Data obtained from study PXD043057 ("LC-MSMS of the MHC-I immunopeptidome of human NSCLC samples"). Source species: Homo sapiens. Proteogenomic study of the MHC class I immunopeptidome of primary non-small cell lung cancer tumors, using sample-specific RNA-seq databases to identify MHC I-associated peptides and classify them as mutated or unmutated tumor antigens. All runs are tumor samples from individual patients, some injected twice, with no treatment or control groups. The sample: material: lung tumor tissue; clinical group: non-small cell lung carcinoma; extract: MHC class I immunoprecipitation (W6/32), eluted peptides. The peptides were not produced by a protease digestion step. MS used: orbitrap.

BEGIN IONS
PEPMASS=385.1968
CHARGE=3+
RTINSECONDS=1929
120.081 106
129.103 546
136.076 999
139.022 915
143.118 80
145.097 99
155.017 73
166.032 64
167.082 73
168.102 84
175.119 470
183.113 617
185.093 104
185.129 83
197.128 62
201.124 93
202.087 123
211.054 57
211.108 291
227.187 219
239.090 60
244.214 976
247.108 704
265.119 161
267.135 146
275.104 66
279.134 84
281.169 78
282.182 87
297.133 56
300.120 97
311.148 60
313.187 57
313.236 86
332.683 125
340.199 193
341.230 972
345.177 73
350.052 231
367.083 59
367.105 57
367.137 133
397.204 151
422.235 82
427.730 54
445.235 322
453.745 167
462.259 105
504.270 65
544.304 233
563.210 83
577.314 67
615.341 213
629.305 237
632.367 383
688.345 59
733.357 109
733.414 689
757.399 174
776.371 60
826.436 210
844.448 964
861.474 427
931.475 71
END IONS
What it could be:
1. EYQTAVMRR [99%]
Formula: C48H80N16O15S
Error: -2.1 ppm
Backbone bonds with an ion: 6 of 8
Source protein: Coatomer subunit beta' (COPB2, P35606)
Protein's organism: Homo sapiens
Observed mass: 1152.569 Da
Order not shown by the fragments: E1-Y2, M7-R8
Peak labels: 136.076 -> imm. Y, 844.448 -> y7-NH3, 733.414 -> y6, 175.119 -> y1, 861.474 -> y7, 632.367 -> y5, 445.235 -> y3-NH3, 544.304 -> y4-NH3, 615.341 -> y5-NH3, 265.119 -> a2, 462.259 -> y3, 422.235 -> y7-H2O^2, 281.169 -> y4^2, 275.104 -> b2-H2O